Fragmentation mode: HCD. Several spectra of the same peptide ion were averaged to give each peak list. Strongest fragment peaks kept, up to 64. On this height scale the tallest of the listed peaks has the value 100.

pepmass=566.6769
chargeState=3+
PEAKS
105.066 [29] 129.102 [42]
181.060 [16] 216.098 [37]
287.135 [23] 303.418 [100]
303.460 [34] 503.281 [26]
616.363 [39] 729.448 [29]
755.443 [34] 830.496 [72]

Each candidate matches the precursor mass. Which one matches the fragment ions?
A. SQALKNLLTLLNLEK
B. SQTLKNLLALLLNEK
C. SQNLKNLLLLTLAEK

Candidate A: SQALKNLLTLLNLEK. The b and y ions that match come to 7 for A, 4 for B and 1 for C.

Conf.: 99%
Peaks accounted for:
y1-H2O	129.102
b2	216.098
b3	287.135
y4	503.281
y5	616.363
y6	729.448
b7	755.443
y7	830.496